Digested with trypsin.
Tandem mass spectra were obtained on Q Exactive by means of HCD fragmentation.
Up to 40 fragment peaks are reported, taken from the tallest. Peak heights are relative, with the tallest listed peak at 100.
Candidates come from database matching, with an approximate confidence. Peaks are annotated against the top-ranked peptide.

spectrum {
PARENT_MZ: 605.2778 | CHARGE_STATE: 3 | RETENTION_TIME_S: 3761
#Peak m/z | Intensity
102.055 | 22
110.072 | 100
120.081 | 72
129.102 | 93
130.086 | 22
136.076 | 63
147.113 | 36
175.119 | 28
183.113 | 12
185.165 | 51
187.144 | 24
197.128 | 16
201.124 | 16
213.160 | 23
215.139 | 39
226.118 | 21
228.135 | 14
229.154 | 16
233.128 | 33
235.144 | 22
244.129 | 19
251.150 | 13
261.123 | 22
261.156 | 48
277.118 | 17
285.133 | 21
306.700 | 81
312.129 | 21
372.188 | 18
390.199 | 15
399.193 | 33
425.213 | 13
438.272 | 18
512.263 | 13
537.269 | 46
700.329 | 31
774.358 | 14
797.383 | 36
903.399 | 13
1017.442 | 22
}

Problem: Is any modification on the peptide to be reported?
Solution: No reportable modification.

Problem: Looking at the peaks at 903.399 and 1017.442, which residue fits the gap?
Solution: The distance between the peaks is 114.043, which fits the residue mass of asparagine (N), 114.043.

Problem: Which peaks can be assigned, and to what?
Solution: 147.113 = y1; 261.156 = y2; 390.199 = y3; 537.269 = y4; 700.329 = y5; 797.383 = y6; 399.193 = y6(2+); 228.135 = b2; 512.263 = b4; 774.358 = b6; 903.399 = b7; 1017.442 = b8; 129.102 = y1-H2O; 130.086 = y1-NH3; 244.129 = y2-NH3; 372.188 = y3-H2O; 233.128 = internal-PY-CO; 261.123 = internal-PY; 277.118 = internal-FE; 285.133 = internal-FH; 102.055 = imm E; 110.072 = imm H; 120.081 = imm F; 136.076 = imm Y

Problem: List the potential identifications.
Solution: INFHFDENPYFENK
Est. probability: 99%

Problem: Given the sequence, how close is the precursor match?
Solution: The calculated value is m/z 605.2775, and the resulting error is +0.5 ppm.

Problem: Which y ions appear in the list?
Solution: y1, y2, y3, y4, y5 and y6.

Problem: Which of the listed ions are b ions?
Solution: b2, b4, b6, b7 and b8.